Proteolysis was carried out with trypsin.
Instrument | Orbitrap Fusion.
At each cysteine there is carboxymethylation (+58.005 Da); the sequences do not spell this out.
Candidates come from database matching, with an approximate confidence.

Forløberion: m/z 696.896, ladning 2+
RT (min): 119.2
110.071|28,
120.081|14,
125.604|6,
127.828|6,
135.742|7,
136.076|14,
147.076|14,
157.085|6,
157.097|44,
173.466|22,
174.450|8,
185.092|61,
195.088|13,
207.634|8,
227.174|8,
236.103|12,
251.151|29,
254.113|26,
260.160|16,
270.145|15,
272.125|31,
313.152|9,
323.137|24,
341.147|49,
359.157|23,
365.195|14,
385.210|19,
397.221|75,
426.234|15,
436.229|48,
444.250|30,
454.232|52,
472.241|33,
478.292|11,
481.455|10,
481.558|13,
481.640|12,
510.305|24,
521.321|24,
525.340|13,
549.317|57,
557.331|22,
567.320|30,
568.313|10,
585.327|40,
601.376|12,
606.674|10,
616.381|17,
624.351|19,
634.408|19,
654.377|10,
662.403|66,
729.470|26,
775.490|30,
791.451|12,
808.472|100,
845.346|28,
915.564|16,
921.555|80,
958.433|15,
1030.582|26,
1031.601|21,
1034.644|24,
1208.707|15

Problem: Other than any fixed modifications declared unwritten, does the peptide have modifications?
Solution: The answer is no.

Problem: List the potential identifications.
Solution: SPSSLLIANLHLQ (confidence 99%)

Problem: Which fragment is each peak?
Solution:
110.071 immonium H
147.076 y1
157.097 a2
185.092 b2
227.174 internal LL
251.151 internal LH
254.113 b3-18
260.160 y2
272.125 b3
341.147 b4-18
359.157 b4
365.195 internal NLH
385.210 internal PSSL
397.221 y3
436.229 internal ANLH
444.250 a5
454.232 b5-18
472.241 b5
510.305 y4
557.331 a6
567.320 b11^2
585.327 b6
624.351 y5
791.451 y7-17
808.472 y7
921.555 y8
1034.644 y9
1208.707 y11
Likely also present: GHYTEGAELVDSVLDVVRK, 3+, precursor 696.36. Ions: b2 195.088, y5 616.381, b8 845.346, y8 915.564, b9 958.433